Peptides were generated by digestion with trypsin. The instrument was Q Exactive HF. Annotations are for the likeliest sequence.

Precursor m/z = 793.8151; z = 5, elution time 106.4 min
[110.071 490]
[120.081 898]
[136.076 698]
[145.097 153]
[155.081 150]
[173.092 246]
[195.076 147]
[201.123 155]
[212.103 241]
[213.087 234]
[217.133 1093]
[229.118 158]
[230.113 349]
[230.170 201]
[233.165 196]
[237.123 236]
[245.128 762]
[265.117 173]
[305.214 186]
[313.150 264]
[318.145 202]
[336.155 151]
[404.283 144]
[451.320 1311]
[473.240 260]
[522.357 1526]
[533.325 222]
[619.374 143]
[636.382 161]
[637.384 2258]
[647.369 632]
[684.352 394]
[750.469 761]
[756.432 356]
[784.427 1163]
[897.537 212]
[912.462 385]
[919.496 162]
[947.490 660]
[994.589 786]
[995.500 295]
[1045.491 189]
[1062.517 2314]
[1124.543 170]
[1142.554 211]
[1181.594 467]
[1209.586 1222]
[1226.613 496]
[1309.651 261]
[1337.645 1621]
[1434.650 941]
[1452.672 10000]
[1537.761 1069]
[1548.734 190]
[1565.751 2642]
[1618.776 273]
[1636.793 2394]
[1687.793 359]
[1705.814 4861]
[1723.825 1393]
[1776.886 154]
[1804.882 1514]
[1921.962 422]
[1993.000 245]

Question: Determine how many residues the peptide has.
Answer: Length: 30 residues.

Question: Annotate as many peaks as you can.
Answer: 451.32 [y1 +K(tmtpro)] | 522.36 [y2 +A] | 637.38 [y3 +D] | 750.47 [y4 +I] | 897.54 [y5 +F] | 994.59 [y6 +P] | 404.28 [b1 +(tmtpro)-V] | 533.33 [b2 +E] | 647.37 [b3 +N] | 784.43 [b4 +H] | 947.49 [b5 +Y] | 1062.52 [b6 +D] | 1209.59 [b7 +F] | 1337.65 [b8 +Q] | 1452.67 [b9 +D] | 1565.75 [b10 +I] | 1636.79 [b11 +A] | 1723.83 [b12 +S] | 1921.96 [b14 +VV] | 1993.00 [b15 +A] | 1045.49 [b6-NH3] | 1434.65 [b9-H2O] | 1548.73 [b10-NH3] | 1618.78 [b11-H2O] | 1705.81 [b12-H2O] | 1804.88 [b13-H2O] | 619.37 [a3] | 756.43 [a4] | 919.50 [a5] | 1181.59 [a7] | 1309.65 [a8] | 1537.76 [a10] | 145.10 [internal AT-CO] | 155.08 [internal AT-H2O] | 173.09 [internal AT] | 201.12 [internal DI-CO] | 212.10 [internal TQ-H2O] | 217.13 [internal PF-CO] | 229.12 [internal DI] | 230.11 [internal TQ] | 237.12 [internal TY-CO] | 245.13 [internal PF] | 265.12 [internal TY] | 318.15 [internal TYA-H2O] | 336.16 [internal TYA] | 473.24 [internal PFID] | 110.07 [immonium H] | 120.08 [immonium F] | 136.08 [immonium Y] | 305.21 [tag ion]

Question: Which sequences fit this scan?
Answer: (tmtpro)-VENHYDFQDIASVVALTQTYATAEPFIDAK(tmtpro)
Reliability: very high

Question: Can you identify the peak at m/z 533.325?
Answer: The peak at m/z 533.325 belongs to b2, i.e. the first 2 residues (VE), charge 1+.